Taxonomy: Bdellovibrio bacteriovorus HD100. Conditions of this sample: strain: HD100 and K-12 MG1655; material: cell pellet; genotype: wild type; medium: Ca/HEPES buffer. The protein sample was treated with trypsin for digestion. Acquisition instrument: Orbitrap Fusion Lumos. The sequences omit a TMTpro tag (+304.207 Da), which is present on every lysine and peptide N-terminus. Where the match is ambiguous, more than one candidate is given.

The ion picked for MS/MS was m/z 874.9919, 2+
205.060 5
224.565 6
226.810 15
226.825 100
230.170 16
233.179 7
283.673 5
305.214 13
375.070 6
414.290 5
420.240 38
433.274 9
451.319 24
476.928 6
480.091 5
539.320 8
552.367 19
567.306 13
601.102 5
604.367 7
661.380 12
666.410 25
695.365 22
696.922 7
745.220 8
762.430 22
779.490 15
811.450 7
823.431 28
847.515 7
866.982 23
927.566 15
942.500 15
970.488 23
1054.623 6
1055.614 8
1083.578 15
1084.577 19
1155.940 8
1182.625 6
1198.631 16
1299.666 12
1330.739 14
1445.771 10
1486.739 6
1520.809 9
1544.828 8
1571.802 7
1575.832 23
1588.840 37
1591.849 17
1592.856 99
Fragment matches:
  305.214 intact tag
  420.240 b1+
  451.319 y1+
  539.320 a2+
  552.367 y2+
  567.306 b2+
  666.410 y3+
  695.365 b3+
  779.490 y4+
  823.431 b4+
  942.500 a5+
  970.488 b5+
  1054.623 y6+
  1083.578 b6+
  1084.577 b6+ isotope
Best hit: DFQQFLNTK - 0.99
Modifications: only the fixed ones
Formula: C68[13C]14H127N15[15N]4O22
Matched intensity: 33%
Bond coverage: 8 of 8
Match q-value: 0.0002
From protein: VWFA domain-containing protein (Bd2368, Q6MKM0)
Position in protein: 192-200
Organism: Bdellovibrio bacteriovorus
Neutral mass: 1747.969 Da